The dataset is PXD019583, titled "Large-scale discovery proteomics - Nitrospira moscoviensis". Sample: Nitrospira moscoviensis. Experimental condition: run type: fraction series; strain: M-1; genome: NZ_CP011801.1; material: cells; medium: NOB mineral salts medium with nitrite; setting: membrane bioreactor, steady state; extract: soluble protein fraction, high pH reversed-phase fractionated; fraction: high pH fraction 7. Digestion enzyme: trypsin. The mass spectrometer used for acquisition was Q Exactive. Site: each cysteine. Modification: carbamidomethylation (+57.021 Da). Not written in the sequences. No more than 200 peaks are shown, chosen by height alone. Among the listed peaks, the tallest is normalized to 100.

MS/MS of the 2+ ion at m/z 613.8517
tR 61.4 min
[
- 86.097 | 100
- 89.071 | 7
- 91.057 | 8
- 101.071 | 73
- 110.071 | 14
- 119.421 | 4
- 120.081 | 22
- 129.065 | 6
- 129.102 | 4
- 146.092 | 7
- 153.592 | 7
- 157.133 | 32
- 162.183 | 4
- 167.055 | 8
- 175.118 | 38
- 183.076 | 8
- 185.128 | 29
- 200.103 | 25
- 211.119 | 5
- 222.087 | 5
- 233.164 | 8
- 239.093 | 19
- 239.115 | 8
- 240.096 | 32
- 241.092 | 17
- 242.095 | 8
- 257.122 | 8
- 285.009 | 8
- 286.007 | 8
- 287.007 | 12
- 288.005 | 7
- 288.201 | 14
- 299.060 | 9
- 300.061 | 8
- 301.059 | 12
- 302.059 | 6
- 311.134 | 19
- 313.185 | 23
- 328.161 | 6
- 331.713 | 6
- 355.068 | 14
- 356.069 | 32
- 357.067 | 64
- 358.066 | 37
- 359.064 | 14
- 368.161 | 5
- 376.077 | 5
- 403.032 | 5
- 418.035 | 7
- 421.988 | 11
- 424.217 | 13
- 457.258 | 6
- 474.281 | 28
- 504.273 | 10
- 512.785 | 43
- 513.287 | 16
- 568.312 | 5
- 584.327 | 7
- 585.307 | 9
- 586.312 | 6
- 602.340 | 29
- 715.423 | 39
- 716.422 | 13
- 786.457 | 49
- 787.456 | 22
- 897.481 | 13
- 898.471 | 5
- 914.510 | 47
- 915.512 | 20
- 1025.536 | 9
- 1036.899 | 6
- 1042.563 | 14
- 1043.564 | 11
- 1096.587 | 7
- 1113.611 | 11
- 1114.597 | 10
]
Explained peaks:
m/z 175.118: y_1 +R
m/z 288.201: y_2 +I
m/z 474.281: y_3 +W
m/z 602.340: y_4 +Q
m/z 715.423: y_5 +L
m/z 786.457: y_6 +A
m/z 914.510: y_7 +Q
m/z 1113.611: y_9 +AQ
m/z 185.128: b_2 +IA
m/z 313.185: b_3 +Q
m/z 457.258: y_3-NH3
m/z 584.327: y_4-H2O
m/z 585.307: y_4-NH3
m/z 1096.587: y_9-NH3
m/z 424.217: b_4-NH3
m/z 157.133: a_2
m/z 200.103: int. AQ
m/z 257.122: int. QQ
m/z 328.161: int. AQQ
m/z 86.097: imm L/I
m/z 101.071: imm Q
m/z 586.312: y_4-NH3 isotope
m/z 716.422: y_5 isotope
m/z 787.456: y_6 isotope
m/z 915.512: y_7 isotope
What it could be:
1. IAQQALQWIR (99%)
Share of listed intensity explained: 51% | Backbone bonds with an ion: 9 of 9 | Protein: Transcriptional regulatory protein DevR (DosR) (devR, A0A0K2G7Q0) | Neutral mass: 1225.689 Da | Residues whose order the peaks leave open: none